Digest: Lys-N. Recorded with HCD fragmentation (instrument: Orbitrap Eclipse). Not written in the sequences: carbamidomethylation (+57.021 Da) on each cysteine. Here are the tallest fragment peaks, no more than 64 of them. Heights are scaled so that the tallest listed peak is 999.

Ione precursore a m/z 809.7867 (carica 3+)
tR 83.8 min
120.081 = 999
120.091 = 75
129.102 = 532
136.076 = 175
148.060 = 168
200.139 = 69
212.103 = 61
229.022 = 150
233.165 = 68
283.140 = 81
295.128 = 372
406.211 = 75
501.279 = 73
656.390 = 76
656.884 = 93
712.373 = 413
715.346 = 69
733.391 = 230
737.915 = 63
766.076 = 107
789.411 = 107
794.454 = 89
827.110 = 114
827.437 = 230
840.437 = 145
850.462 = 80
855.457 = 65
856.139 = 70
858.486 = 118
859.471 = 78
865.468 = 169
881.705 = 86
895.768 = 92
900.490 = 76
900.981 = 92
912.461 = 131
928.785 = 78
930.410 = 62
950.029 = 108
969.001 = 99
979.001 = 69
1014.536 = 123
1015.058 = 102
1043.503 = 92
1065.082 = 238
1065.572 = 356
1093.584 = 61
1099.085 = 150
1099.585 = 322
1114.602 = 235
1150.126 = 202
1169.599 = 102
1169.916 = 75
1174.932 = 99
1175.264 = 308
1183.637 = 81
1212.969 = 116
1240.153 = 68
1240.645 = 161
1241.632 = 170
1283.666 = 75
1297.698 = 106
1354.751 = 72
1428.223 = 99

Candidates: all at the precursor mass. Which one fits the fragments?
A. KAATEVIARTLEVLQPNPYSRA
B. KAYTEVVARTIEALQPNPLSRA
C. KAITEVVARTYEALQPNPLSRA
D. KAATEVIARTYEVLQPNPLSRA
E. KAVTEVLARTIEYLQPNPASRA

E, namely KAVTEVLARTIEYLQPNPASRA. b and y ions matched to peaks: 3 for A, 3 for B, 3 for C, 3 for D and 14 for E.

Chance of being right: 90%
Fragment assignments: y5 at 501.279; y7 at 712.373; y8 at 840.437; y16^2+ at 900.490; y17^2+ at 950.029; y18^2+ at 1014.536; y19^2+ at 1065.082; y20^2+ at 1114.602; y21^2+ at 1150.126; b2 at 200.139; b12^2+ at 656.390; b13^2+ at 737.915; b14^2+ at 794.454; b15^2+ at 858.486; int NPA at 283.140; imm Y at 136.076